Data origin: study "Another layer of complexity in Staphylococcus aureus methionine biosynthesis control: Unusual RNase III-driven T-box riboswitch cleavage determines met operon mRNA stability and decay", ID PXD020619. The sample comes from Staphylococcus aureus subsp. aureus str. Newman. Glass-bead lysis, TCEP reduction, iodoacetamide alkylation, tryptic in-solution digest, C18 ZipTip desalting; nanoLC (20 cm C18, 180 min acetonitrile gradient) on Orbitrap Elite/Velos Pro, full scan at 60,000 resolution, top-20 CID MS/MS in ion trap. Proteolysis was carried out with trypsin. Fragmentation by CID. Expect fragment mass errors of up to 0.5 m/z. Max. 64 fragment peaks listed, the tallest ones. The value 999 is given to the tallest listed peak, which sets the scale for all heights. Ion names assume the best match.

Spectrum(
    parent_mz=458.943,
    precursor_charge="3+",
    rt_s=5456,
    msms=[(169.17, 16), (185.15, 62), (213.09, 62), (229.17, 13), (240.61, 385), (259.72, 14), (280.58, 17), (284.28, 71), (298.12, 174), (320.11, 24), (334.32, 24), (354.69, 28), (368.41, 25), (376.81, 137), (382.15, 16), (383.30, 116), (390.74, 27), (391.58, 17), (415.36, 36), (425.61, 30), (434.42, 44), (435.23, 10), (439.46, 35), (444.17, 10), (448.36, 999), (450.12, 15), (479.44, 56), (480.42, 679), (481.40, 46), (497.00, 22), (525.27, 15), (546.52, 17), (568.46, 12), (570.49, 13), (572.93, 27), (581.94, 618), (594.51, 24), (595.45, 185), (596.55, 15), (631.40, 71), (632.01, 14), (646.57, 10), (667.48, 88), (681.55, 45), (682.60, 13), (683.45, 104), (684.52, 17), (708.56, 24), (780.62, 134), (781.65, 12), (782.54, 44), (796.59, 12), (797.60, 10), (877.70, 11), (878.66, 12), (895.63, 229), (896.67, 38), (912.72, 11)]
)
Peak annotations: 284.28 = y2+ +VR[Label:13C(6)15N(4)], 383.30 = y3+ +V, 480.42 = y4+ +P, 240.61 = y4++, 595.45 = y5+ +D, 298.12 = y5++, 708.56 = y6+ +L, 581.94 = y10++, 631.40 = y11++ +V, 667.48 = b6+, 334.32 = b6++, 780.62 = b7+ +L, 390.74 = b7++, 895.63 = b8+ +D, 448.36 = b8++, 497.00 = b9++ +P, 572.93 = y10-H2O++, 439.46 = b8-H2O++, 481.40 = y4+ iso1, 596.55 = y5+ iso1, 781.65 = b7+ iso1, 896.67 = b8+ iso1
What it could be: {"LVIHGFLDPVVR[Label:13C(6)15N(4)]": "secure"}
Calculated mass: 1373.8059 Da; Intensity explained: 80%; Cleavages seen: 7 of 11; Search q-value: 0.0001; Neutral mass: 1373.807 Da